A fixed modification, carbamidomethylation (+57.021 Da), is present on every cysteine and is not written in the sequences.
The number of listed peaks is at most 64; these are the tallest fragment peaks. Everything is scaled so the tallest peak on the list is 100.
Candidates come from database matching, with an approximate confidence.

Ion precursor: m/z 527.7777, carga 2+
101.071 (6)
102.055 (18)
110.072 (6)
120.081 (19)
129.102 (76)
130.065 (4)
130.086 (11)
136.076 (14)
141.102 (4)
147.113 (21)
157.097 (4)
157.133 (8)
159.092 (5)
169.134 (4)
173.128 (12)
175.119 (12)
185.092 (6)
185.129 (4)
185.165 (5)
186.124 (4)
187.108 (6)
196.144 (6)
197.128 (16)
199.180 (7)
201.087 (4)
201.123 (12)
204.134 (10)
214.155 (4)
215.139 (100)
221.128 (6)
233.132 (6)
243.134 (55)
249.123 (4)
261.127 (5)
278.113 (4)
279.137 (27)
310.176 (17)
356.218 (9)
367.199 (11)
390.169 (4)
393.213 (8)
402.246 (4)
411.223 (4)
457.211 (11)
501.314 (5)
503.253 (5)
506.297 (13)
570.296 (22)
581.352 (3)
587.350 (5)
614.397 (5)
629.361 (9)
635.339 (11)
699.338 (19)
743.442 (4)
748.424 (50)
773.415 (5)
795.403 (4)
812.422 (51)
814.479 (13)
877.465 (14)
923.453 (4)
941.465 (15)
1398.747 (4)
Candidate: LELELM[+15.9949]YK
ID confidence: 0.99
Lower-ranked matches: none found
Molecular formula: C48H79N9O15S
Theoretical neutral mass: 1053.5416 Da
Explained intensity: 67%
Bond coverage: 7 of 7
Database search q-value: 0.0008
Observed mass: 1053.541 Da
Stretches of unproven order: none
Peak identities: 147.113 y1, 310.176 y2, 457.211 y3, 570.296 y4, 699.338 y5, 812.422 y6, 941.465 y7, 243.134 b2, 356.218 b3, 129.102 y1-H2O, 130.086 y1-NH3, 393.213 y3-CH4SO, 506.297 y4-CH4SO, 635.339 y5-CH4SO, 748.424 y6-CH4SO, 795.403 y6-NH3, 877.465 y7-CH4SO, 923.453 y7-H2O, 215.139 a2, 233.132 LM[+15.9949]-CO internal, 261.127 LM[+15.9949] internal, 390.169 ELM[+15.9949] internal, 503.253 LELM[+15.9949] internal, 102.055 imm(E), 136.076 imm(Y)

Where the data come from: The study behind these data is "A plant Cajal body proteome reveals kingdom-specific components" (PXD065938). The biological source of the sample is Nicotiana benthamiana. Conditions of this sample: material: leaf; extract: streptavidin-enriched biotinylated proteins; treatment: biotin labelling; method: Q Exactive HF, top7; pooled peak list. For digestion, trypsin was used. The software merged each recognised isotope cluster into one peak at charge 1.